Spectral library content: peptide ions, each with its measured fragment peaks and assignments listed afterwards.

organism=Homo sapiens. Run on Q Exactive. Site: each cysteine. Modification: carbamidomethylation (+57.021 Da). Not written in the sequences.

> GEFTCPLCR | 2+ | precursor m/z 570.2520
84.0448 [18] imm. E-H2O;
84.0811 [11];
86.0969 [78] imm. L/I;
87.0558 [6];
88.5123 [4];
102.0552 [12] imm. E;
109.9044 [4];
110.0713 [27];
113.0717 [5];
115.0865 [6];
119.0816 [7];
120.0807 [100] imm. F;
129.1022 [29];
130.0862 [9];
130.4117 [4];
133.0432 [12] imm. C(cam);
136.0758 [16];
141.0655 [12];
143.1180 [5];
146.9204 [4];
147.1128 [13];
157.1330 [6];
159.0762 [16] a2;
159.0885 [5];
169.0968 [6];
173.1281 [6];
175.1190 [30] y1;
185.1648 [6];
187.0714 [35] b2;
187.1443 [7];
201.1231 [4];
221.1271 [8] internal FT-CO;
231.1131 [5] internal FT-H2O;
244.0934 [6];
249.1228 [9] internal FT;
254.1491 [7];
267.1151 [6];
334.1401 [14] b3;
335.1483 [6] y2;
353.1635 [6] y5++;
373.2202 [18];
460.2120 [5];
468.2123 [8] y7-H2O++;
505.7664 [12];
545.2859 [67] y4;
646.3470 [6];
647.3569 [8];
705.3151 [39] y5;
740.3773 [5];
806.3631 [27] y6;
850.7413 [5];
953.4295 [12] y7;
969.2000 [5];
1087.2637 [5];
1182.0342 [5]
Match confidence: near certain

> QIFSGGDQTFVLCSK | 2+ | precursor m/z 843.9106
120.0809 [78] imm. F;
129.1021 [22] y1-H2O;
136.0749 [11];
147.1111 [12] y1;
155.1177 [10];
175.1178 [38];
183.1120 [10];
196.1438 [18];
197.1283 [16];
200.1394 [100];
207.1120 [9];
210.0246 [13];
211.1053 [11];
214.1553 [70] a2;
219.1122 [9];
224.1378 [10] b2-H2O;
228.1341 [86];
233.1635 [18];
234.1442 [13] y2;
242.1486 [35] b2;
261.1220 [12];
271.1755 [10];
292.1278 [11] internal FSG;
299.1709 [88];
344.1607 [16];
362.1699 [38];
371.2045 [21] b3-H2O;
372.1915 [14] b3-NH3;
394.1742 [39] y3;
404.2244 [37];
446.2387 [15];
457.2433 [12];
507.2584 [35] y4;
533.2731 [14] b5;
555.7806 [11];
576.2734 [21];
606.2697 [21] y11++;
689.3607 [11];
741.3869 [17];
749.2847 [10];
753.3928 [14] y6;
792.3644 [19];
834.3997 [11];
834.8978 [40] parent-H2O++;
835.4129 [22] parent-NH3++;
906.4045 [21];
916.4977 [17];
982.5092 [11] y8;
1007.4548 [39];
1063.4872 [11] b10-H2O;
1069.8085 [12];
1094.4852 [69];
1114.5317 [11];
1154.5310 [11] y10;
1194.5275 [27] y11-NH3;
1211.5691 [18] y11;
1227.5934 [15];
1241.5566 [68];
1298.5917 [21] y12;
1388.6210 [47];
1424.7347 [14];
1445.6566 [31] y13;
1459.6617 [38];
1499.8279 [10]
Match confidence: near certain